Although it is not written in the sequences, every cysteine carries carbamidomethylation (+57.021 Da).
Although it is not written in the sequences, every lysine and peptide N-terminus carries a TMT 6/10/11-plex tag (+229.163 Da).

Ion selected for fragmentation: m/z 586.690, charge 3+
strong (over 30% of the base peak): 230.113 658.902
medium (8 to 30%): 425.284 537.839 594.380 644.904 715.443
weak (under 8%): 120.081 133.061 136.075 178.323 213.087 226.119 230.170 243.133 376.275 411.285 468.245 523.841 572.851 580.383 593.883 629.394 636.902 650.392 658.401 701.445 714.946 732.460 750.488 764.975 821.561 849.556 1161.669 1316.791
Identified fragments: 133.06 = y1 +N, 230.11 = y2 +P, 750.49 = b2 +YK, 849.56 = b3 +V, 425.28 = b3^2, 537.84 = b5^2 +PQ, 594.38 = b6^2 +L, 1316.79 = b7 +E, 658.90 = b7^2, 715.44 = b8^2 +I, 764.98 = b9^2 +V, 213.09 = y2-17, 650.39 = b7-17^2, 821.56 = a3, 226.12 = int PQ, 243.13 = int LE, 468.25 = int PQLE, 136.08 = Imm-Y, 230.17 = tag ion
Candidates, best first: {"YKVPQLEIVPN": "secure"}
Calculated monoisotopic mass: 1757.0493 Da
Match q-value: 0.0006
Protein match: Alpha-S1-casein (CSN1S1, P02662)
Termini: one end was not made by the enzyme

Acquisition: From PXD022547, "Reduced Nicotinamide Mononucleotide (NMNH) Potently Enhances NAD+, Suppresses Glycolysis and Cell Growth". Organism of origin: Homo sapiens. Experimental condition: material: cultured cells. Proteins were proteolysed with trypsin. MS instrument: Orbitrap Fusion Lumos | fragmentation: HCD.